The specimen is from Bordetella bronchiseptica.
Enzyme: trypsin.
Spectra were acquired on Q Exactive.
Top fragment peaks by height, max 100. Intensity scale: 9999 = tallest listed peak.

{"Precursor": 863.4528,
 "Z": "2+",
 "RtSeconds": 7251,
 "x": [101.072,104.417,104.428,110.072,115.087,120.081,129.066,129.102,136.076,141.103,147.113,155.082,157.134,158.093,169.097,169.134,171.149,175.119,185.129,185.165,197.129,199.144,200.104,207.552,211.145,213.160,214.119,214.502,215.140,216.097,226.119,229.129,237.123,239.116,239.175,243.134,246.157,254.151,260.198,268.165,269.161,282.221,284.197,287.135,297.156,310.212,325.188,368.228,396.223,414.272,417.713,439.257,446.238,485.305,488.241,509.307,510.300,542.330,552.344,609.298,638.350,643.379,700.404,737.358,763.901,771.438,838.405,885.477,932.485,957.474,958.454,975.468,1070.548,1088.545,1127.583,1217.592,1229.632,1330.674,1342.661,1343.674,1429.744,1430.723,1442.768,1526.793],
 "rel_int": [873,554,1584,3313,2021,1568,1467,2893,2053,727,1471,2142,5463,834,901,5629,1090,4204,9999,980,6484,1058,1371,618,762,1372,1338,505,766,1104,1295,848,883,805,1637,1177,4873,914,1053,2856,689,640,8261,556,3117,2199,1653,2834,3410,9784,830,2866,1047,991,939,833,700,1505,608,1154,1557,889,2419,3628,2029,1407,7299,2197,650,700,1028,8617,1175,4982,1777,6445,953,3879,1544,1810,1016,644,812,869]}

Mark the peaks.
175.119 y1 +R | 246.157 y2 +A | 446.238 y4 +AE | 609.298 y5 +Y | 737.358 y7 +GA | 838.405 y8 +T | 975.468 y9 +H | 488.241 y9++ | 1088.545 y10 +L | 1217.592 y11 +E | 1330.674 y12 +I | 1429.744 y13 +V | 1526.793 y14 +P | 763.901 y14++ | 129.066 b2 +AG | 200.104 b3 +A | 297.156 b4 +P | 396.223 b5 +V | 509.307 b6 +I | 638.350 b7 +E | 158.093 y1-NH3 | 229.129 y2-NH3 | 1070.548 y10-H2O | 101.072 a2 | 269.161 a4 | 368.228 a5 | 226.119 internal GAP | 268.165 internal APV | 310.212 internal PVI | 325.188 internal GAPV | 439.257 internal PVIE | 552.344 internal PVIEL | 110.072 immonium H | 136.076 immonium Y

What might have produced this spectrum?
AGAPVIELHTGAYAEAR
Confidence in the match: 99%
Looks chimeric with: ALVVNTGNANAGTGAPGLK [z=2] - 147.113 y1 | 185.129 b2 | 260.198 y2 | 284.197 b3 | 414.272 y4 | 485.305 y5 | 542.330 y6 | 643.379 y7 | 700.404 y8 | 771.438 y9 | 885.477 y10 | 1127.583 y13